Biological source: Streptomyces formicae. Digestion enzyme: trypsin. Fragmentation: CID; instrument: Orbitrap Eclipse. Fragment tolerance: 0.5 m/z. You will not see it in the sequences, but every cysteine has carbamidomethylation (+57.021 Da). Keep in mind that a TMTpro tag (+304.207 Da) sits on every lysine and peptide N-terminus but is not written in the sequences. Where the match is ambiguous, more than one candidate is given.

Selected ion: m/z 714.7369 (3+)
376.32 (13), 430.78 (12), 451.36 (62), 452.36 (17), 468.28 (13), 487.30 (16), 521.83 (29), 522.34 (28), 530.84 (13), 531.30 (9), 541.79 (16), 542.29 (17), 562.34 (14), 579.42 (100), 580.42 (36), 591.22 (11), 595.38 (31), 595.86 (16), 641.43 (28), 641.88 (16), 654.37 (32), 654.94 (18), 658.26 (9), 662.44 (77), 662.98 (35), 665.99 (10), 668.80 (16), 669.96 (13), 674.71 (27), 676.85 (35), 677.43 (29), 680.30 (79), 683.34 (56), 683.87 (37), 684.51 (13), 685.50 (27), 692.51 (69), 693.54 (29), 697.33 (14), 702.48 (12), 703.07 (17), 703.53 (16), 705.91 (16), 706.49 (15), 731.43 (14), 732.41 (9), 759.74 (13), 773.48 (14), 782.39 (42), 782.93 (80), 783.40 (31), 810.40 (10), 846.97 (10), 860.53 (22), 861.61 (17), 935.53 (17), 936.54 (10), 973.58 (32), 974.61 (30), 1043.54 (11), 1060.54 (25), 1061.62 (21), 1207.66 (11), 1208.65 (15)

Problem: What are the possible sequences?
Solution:
#1 ETPVELSFDQIQK | secure

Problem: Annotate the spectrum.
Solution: y1 = 451.36 | y1 isotope = 452.36 | y5++ = 468.28 | b6++ = 487.30 | b7-H2O++ = 521.83 | b7++ = 530.84 | y6++ = 542.29 | y2-NH3 = 562.34 | y2 = 579.42 | y2 isotope = 580.42 | b8-H2O++ = 595.38 | y8++ = 641.88 | y3 = 692.51 | y3 isotope = 693.54 | y9++ = 706.49 | b4 = 731.43 | b11-H2O++ = 773.48 | b11++ = 782.39 | b5 = 860.53 | y5 = 935.53 | y5 isotope = 936.54 | b6 = 973.58 | b7 = 1060.54 | b7 isotope = 1061.62 | b8 = 1207.66

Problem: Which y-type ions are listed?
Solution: y1, y2, y3, y5, y6, y8 and y9.

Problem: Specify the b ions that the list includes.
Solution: b4, b5, b6, b7, b8 and b11.

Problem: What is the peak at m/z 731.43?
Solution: mz=731.43; ion=b4; description=the first 4 residues (ETPV), charge 1+

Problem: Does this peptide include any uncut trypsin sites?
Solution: It has none.